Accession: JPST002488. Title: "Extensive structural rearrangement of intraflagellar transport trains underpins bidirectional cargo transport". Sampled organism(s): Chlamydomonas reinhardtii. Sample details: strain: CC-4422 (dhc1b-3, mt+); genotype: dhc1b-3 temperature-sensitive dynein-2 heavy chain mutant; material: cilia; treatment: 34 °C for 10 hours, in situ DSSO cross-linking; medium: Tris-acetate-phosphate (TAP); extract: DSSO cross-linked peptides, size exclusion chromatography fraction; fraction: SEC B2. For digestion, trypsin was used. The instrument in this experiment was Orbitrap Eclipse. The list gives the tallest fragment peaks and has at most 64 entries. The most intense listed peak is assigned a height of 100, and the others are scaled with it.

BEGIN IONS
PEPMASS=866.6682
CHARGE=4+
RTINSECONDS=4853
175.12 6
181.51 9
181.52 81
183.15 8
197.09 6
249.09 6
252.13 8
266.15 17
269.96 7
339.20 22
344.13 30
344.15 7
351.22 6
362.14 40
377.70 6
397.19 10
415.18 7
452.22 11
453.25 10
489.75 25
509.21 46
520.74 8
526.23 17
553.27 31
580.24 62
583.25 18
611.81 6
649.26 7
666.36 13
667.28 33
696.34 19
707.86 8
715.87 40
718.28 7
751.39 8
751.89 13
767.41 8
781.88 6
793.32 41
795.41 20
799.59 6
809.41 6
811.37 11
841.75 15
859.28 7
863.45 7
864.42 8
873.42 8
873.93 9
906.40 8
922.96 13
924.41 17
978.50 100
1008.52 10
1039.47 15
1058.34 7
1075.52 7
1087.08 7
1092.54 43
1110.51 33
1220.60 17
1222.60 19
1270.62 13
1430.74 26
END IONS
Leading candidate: (+42.01)-ATM(+15.99)FASSGLPPAMEGLVEDAPLQNPNTLTYNR, very strong
Mods: acetylation on the N-terminus and oxidation on M3
Chemical formula: C150H235N39O51S2
Precursor mass error: +0.0 ppm
Intensity explained: 70%
Cleavages seen: 17 of 31
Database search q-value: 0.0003
Source protein: Cilia- and flagella-associated protein 221 (CHLRE_49g761347v5, A0A2K3CMR7)
Protein positions: 2-33
Protein's organism: Chlamydomonas reinhardtii
Precursor neutral mass: 3462.644 Da
Peak identities: y1 = 175.12; b2-H2O = 197.09; internal TM(+15.99) = 249.09; internal PPA = 266.15; internal PLQ = 339.20; b3-H2O = 344.13; internal VED = 344.15; b3 = 362.14; internal PPAM = 397.19; internal VEDA = 415.18; y3 = 452.22; internal PLQN = 453.25; y8++ = 489.75; b4 = 509.21; internal PPAME = 526.23; y4 = 553.27; b5 = 580.24; internal PPAMEG = 583.25; b6-H2O = 649.26; y5 = 666.36; b6 = 667.28; y12++ = 715.87; y13++ = 751.39; y13++ isotope = 751.89; y6 = 767.41; b8-H2O = 793.32; y7-NH3 = 864.42; y15++ = 873.42; y15++ isotope = 873.93; b9-H2O = 906.40; y16++ = 922.96; b9 = 924.41; y8 = 978.50; y9-NH3 = 1075.52; y9 = 1092.54; y10 = 1220.60; y23++ = 1270.62; y12 = 1430.74